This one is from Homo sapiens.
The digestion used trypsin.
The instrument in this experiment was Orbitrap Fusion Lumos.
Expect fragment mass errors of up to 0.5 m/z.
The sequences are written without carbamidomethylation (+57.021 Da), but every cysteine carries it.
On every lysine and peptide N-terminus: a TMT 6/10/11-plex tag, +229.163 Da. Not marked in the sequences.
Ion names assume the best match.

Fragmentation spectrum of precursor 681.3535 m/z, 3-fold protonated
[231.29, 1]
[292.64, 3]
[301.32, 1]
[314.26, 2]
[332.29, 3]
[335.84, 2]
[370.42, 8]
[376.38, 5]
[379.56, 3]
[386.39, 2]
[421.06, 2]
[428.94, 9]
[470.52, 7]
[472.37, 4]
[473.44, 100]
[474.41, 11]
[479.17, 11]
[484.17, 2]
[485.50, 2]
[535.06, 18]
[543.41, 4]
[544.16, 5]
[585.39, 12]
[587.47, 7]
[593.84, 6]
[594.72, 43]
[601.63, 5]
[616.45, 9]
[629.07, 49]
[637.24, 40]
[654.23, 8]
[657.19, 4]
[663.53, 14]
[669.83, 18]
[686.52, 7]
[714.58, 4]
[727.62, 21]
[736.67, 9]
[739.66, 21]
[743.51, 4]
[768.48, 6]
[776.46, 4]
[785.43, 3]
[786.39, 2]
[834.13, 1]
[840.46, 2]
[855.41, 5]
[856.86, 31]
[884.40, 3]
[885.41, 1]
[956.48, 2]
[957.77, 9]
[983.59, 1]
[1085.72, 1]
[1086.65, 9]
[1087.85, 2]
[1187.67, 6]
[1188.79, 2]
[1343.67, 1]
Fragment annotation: y1 376.38, y2 473.44, y4 768.48, y5 855.41, y6 956.48, y7 1085.72, y7++ 543.41, y8++ 593.84, b3 587.47, b4 686.52, b5 743.51, b6 856.86, b7 957.77, b8 1086.65, b9 1187.67, b9++ 594.72, y4-H3PO4++ 335.84, y5-H3PO4++ 379.56, y10-H2O++ 669.83, b10-H2O++ 629.07, b11-H3PO4 1343.67, b12-H3PO4++ 736.67, b12-H2O++ 776.46, y6++ or b7++ 479.17, b8-H2O++ or y7-NH3++ 535.06, y2 M+1 474.41, b8 M+1 1087.85, b9 M+1 1188.79
Interpretation: EEVVGLTETSS[+79.9663]QPK
Estimated probability: 95%
Runners-up: EEVVGLTETS[+79.9663]SQPK [5%]
PTMs: phosphorylation on S11
Theoretical neutral mass: 2041.0386 Da
Explained intensity: 65%
Backbone bonds with an ion: 10 of 13
Species: Homo sapiens